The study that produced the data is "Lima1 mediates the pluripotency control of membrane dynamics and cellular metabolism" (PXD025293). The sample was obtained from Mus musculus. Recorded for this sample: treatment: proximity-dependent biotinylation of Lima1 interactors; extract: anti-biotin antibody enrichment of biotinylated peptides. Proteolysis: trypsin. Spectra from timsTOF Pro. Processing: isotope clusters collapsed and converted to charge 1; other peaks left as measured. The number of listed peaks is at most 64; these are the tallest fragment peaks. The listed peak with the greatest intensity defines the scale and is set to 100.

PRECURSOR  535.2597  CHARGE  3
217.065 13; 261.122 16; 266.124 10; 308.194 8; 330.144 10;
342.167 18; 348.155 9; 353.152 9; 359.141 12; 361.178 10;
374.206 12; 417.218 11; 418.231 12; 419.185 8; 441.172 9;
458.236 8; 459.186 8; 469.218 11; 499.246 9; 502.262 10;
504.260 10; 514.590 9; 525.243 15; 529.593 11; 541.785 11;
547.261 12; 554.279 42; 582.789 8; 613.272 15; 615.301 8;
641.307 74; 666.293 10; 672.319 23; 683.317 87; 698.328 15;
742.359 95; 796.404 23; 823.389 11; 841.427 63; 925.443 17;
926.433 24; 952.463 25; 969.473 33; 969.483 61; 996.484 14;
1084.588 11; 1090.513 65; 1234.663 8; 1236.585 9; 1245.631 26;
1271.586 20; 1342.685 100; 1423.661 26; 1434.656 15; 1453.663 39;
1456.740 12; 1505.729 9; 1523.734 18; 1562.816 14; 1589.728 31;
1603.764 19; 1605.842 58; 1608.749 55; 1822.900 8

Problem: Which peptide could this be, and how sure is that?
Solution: {"M[Oxidation]NPYIQVTSHQNR": 0.99}

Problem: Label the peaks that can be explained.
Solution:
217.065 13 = none; 261.122 16 = none; 266.124 10 = none; 308.194 8 = none; 330.144 10 = none;
342.167 18 = none; 348.155 9 = none; 353.152 9 = none; 359.141 12 = b3; 361.178 10 = none;
374.206 12 = internal PYI; 417.218 11 = y3; 418.231 12 = none; 419.185 8 = none; 441.172 9 = none;
458.236 8 = none; 459.186 8 = none; 469.218 11 = none; 499.246 9 = none; 502.262 10 = internal PYIQ;
504.260 10 = none; 514.590 9 = none; 525.243 15 = none; 529.593 11 = none; 541.785 11 = y9^2+;
547.261 12 = none; 554.279 42 = y4; 582.789 8 = none; 613.272 15 = none; 615.301 8 = none;
641.307 74 = y5; 666.293 10 = none; 672.319 23 = none; 683.317 87 = none; 698.328 15 = none;
742.359 95 = y6; 796.404 23 = none; 823.389 11 = none; 841.427 63 = y7; 925.443 17 = none;
926.433 24 = none; 952.463 25 = y8-NH3; 969.473 33 = none; 969.483 61 = y8; 996.484 14 = none;
1084.588 11 = none; 1090.513 65 = none; 1234.663 8 = none; 1236.585 9 = none; 1245.631 26 = y10;
1271.586 20 = none; 1342.685 100 = y11; 1423.661 26 = none; 1434.656 15 = none; 1453.663 39 = none;
1456.740 12 = y12; 1505.729 9 = none; 1523.734 18 = none; 1562.816 14 = none; 1589.728 31 = none;
1603.764 19 = parent; 1605.842 58 = none; 1608.749 55 = none; 1822.900 8 = none

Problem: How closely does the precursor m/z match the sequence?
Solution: Theory gives m/z 535.2597; the error is then 0.0 ppm.

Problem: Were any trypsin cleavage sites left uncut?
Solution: The peptide contains none.